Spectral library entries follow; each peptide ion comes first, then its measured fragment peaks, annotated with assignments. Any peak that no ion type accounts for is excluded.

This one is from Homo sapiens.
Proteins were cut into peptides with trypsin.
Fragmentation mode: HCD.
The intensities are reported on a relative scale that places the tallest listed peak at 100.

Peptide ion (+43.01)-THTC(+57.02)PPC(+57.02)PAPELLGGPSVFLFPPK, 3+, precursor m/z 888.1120
185.092 3 internal PS
199.109 15 internal PE-CO
227.103 60 internal PE
228.134 5 internal LGG
244.166 20 y(2)
245.130 3 internal FP
261.161 3 internal FL
266.151 5 internal PAP
323.208 8 y(3)-H2O
340.188 43 internal PEL
341.220 100 y(3)
355.147 8 internal C(+57.02)PP
383.168 6 b(3)
395.192 16 internal PAPE
449.170 9 b(7) 2+
453.269 6 internal PELL
488.290 17 y(4)
497.699 5 b(8) 2+
508.281 3 internal PAPEL
510.294 3 internal PELLG
516.304 5 y(9) 2+
523.233 31 internal PPC(+57.02)PA
525.190 7 b(4)-H2O
533.220 7 b(9) 2+
543.198 40 b(4)
640.248 4 b(5)
748.443 9 y(6)
869.341 3 a(7)
897.335 53 b(7)
1031.596 19 y(9)
1065.421 70 b(9)
1088.616 23 y(10)
1145.640 64 y(11)
1258.714 18 y(12)
1291.523 18 b(11)
1371.795 6 y(13)
1404.609 8 b(12)
1597.900 13 y(15)
1598.904 15 y(15) 13C
1631.752 3 b(15)
Posterior probability: 99%

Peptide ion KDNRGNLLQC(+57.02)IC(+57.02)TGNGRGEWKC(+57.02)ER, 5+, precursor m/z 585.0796
226.118 2 b(2)-H2O
227.102 2 b(2)-NH3
242.150 3 internal LQ
244.129 2 b(2)
246.127 10 internal C(+57.02)I-CO
274.121 2 internal C(+57.02)I
289.097 2 internal QC(+57.02)
304.162 2 y(2)
334.659 3 b(6)-NH3 2+
343.175 2 b(6) 2+
347.193 3 b(9) 3+
389.687 4 y(5) 2+
391.202 7 b(7)-NH3 2+
399.715 15 b(7) 2+
447.743 5 b(8)-NH3 2+
456.257 23 b(8) 2+
464.192 13 y(3)
483.894 2 y(12) 3+
511.283 3 b(9)-H2O 2+
511.774 14 b(9)-NH3 2+
520.286 35 b(9) 2+
537.233 3 y(13) 3+
589.279 3 y(9) 2+
591.296 2 b(10)-H2O 2+
591.789 9 b(10)-NH3 2+
592.289 10 y(4)
600.302 25 b(10) 2+
637.786 2 y(10)-NH3 2+
638.293 2 y(10)-NH3 2+ 13C
646.302 7 y(10) 2+
648.335 2 b(11)-NH3 2+
656.846 4 b(11) 2+
674.813 37 y(11) 2+
685.336 4 b(6)
716.334 4 y(12)-H2O 2+
716.825 9 y(12)-NH3 2+
725.336 64 y(12) 2+
760.360 2 y(5)-H2O
778.367 6 y(5)
781.397 5 b(7)-NH3
796.841 18 y(13)-NH3 2+
805.352 100 y(13) 2+
861.893 13 y(14) 2+
883.511 2 a(8)
894.479 3 b(8)-NH3
911.503 9 b(8)
933.397 2 y(15)-NH3 2+
941.908 7 y(15) 2+
964.429 5 y(7)
1022.540 2 b(9)-NH3
1039.567 4 b(9)
Posterior probability: 99%

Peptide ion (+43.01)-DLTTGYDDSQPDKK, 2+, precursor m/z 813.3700
129.102 36 y(1)-H2O
130.087 17 y(1)-NH3
136.076 17 Y immonium
147.113 22 y(1)
185.092 20 internal TT-H2O
187.144 6 internal LT-CO
197.128 4 internal LT-H2O
203.102 6 internal TT
215.138 5 internal LT
226.119 7 internal QP
244.129 17 a(2)
272.124 68 b(2)
275.207 44 y(2)
313.113 4 internal DSQ-H2O
331.124 10 internal DSQ
341.181 26 internal PDK
345.176 6 a(3)
355.161 40 b(3)-H2O
373.167 24 b(3)
373.212 8 y(3)-NH3
456.211 32 b(4)-H2O
469.276 5 y(4)-H2O
487.287 100 y(4)
513.229 33 b(5)-H2O
531.245 5 b(5)
548.250 5 y(9) 2+
576.764 14 y(10) 2+
598.325 6 y(5)-NH3
618.279 11 y(11)-H2O 2+
627.283 37 y(11) 2+
677.812 22 y(12) 2+
702.379 42 y(6)
734.355 22 y(13) 2+
804.856 15 p-NH3 2+
817.399 24 y(7)
932.431 43 y(8)
1095.489 32 y(9)
1152.516 86 y(10)
1235.552 5 y(11)-H2O
1253.562 58 y(11)
1354.628 23 y(12)
Posterior probability: 99%

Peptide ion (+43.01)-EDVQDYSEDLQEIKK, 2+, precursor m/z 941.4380
147.113 23 y(1)
173.056 40 b(1)
275.207 31 y(2)
288.082 93 b(2)
343.160 31 internal DVQ
359.155 50 a(3)
387.151 89 b(3)
388.290 21 y(3)
458.186 14 internal DVQD
517.335 11 y(4)
630.242 12 b(5)
645.395 11 y(5)
739.367 22 y(12)-H2O 2+
739.858 25 y(12)-NH3 2+
748.374 11 y(12) 2+
758.480 25 y(6)
855.413 22 y(14) 2+
873.513 13 y(7)
932.421 10 p-H2O 2+
932.940 12 p-NH3 2+
1002.549 38 y(8)
1089.572 97 y(9)
1252.642 63 y(10)
1349.664 22 y(11)-H2O
1367.663 100 y(11)
1477.706 11 y(12)-H2O
1478.709 34 y(12)-NH3
1495.726 79 y(12)
Posterior probability: 99%